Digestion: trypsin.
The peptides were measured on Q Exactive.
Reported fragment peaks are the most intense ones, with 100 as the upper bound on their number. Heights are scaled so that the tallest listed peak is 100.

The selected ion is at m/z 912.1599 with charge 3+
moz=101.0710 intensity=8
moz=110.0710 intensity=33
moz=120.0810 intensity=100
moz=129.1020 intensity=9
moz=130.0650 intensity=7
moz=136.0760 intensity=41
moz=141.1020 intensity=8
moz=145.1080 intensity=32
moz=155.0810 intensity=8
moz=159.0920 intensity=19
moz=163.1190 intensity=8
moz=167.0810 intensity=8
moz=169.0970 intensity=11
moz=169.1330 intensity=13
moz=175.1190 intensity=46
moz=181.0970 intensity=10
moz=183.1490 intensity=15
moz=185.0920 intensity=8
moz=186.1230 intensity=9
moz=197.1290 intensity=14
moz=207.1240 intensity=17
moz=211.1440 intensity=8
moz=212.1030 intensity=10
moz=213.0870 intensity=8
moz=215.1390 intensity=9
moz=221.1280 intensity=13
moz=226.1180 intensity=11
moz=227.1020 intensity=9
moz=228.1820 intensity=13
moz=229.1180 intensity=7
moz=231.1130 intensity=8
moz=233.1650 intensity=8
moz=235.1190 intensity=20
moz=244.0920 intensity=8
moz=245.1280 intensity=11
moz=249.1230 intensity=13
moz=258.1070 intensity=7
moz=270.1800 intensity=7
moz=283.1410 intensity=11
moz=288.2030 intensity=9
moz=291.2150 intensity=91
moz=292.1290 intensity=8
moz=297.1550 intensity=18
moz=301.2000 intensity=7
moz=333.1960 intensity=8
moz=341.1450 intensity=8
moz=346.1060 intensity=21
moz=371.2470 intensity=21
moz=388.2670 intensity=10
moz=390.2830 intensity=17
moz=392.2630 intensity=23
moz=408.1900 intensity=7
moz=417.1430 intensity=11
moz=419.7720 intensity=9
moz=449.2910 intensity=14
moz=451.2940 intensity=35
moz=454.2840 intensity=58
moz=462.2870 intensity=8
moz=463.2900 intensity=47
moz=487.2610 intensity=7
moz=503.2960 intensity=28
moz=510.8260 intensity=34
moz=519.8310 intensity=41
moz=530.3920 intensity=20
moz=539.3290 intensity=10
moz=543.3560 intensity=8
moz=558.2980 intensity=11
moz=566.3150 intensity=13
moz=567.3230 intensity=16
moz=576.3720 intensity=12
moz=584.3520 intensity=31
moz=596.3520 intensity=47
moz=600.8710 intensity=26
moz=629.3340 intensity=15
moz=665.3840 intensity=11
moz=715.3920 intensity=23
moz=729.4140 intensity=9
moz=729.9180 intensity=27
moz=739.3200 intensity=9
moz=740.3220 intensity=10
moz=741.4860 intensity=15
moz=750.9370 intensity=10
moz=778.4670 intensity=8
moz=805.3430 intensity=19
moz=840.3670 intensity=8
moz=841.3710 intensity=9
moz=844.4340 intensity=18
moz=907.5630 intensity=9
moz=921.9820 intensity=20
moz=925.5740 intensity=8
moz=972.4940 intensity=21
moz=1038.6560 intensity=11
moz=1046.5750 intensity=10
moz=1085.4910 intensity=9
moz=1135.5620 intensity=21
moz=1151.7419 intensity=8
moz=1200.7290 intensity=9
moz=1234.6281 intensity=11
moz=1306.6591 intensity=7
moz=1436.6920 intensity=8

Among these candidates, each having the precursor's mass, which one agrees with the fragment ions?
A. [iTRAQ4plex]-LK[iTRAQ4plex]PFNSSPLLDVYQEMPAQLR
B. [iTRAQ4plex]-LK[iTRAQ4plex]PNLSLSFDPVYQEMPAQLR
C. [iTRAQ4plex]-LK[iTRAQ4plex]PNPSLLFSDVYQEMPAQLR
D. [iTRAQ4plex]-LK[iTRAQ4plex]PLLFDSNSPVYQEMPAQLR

The answer is C, [iTRAQ4plex]-LK[iTRAQ4plex]PNPSLLFSDVYQEMPAQLR. Matches (b and y ions) = 10 for A, 12 for B, 20 for C and 10 for D.

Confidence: 90%
Peaks accounted for: imm. Q (101.0710), imm. F (120.0810), imm. Y (136.0760), tag ion (145.1080), y1 (175.1190), y2 (288.2030), PAQ internal (297.1550), b4++ (371.2470), b5++ (419.7720), b6-H2O++ (454.2840), b6++ (463.2900), b7-H2O++ (510.8260), b7++ (519.8310), b2 (530.3920), y5-NH3 (567.3230), b8++ (576.3720), y5 (584.3520), y6 (715.3920), b4 (741.4860), b11++ (750.9370), y7 (844.4340), b6-H2O (907.5630), b6 (925.5740), y8 (972.4940), b7 (1038.6560), y9 (1135.5620), b8 (1151.7419), y10 (1234.6281), y12 (1436.6920)